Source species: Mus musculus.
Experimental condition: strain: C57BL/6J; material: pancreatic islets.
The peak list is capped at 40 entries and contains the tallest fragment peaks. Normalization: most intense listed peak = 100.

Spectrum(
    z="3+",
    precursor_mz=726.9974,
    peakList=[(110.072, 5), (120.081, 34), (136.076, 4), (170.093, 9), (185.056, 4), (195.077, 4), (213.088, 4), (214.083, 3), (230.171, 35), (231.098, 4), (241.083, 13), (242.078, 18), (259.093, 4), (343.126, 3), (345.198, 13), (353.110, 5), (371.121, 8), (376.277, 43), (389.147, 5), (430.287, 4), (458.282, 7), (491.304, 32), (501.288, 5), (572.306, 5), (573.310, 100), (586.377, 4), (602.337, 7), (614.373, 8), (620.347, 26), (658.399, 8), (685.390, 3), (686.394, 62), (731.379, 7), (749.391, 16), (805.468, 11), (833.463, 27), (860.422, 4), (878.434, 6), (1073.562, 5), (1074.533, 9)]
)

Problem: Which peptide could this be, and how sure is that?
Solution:
- (tmt)-DIDLFGS(ph)DEEEEDK(tmt) (prob. 0.99)

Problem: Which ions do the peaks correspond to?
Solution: 376.277 = y1; 491.304 = y2; 620.347 = y3; 749.391 = y4; 878.434 = y5; 345.198 = b1; 458.282 = b2; 573.310 = b3; 686.394 = b4; 833.463 = b5; 602.337 = y3-H2O; 731.379 = y4-H2O; 860.422 = y5-H2O; 1074.533 = b8-H3PO4; 430.287 = a2; 658.399 = a4; 805.468 = a5; 231.098 = internal EE-CO; 241.083 = internal EE-H2O; 259.093 = internal EE; 120.081 = Imm-F; 230.171 = intact tag